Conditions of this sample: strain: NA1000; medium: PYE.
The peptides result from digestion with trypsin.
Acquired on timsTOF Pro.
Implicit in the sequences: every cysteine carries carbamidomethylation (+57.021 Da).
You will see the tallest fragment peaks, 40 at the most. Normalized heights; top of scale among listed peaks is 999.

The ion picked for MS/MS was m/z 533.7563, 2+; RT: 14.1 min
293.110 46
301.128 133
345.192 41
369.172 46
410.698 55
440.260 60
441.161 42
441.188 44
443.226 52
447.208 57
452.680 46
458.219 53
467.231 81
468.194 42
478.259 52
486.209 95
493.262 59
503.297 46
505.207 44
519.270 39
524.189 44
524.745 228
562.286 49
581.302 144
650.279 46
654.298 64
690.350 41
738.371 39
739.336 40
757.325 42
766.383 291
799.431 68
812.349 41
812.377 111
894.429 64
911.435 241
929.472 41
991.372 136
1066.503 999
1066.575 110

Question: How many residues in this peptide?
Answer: The peptide has 10 residues.

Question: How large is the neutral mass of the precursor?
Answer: Subtract 1.00728 from the m/z and multiply the result by 2: 1065.498 Da.

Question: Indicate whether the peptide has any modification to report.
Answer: No.

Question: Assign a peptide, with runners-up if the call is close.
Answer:
1) HYGQPATGVH 99%

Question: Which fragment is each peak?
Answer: 301.128 = b2; 369.172 = b7-H2O^2; 468.194 = b4-H2O; 486.209 = b4; 524.745 = prec-H2O^2; 581.302 = y6; 654.298 = b6; 766.383 = y8; 911.435 = b9; 1066.503 = prec

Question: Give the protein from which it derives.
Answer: N-formylglutamate deformylase (CCNA_01009, A0A0H3C694), residues 208 to 217.

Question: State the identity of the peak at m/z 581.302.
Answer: Identity of m/z 581.302: y6 - the last 6 residues (PATGVH), charge 1+.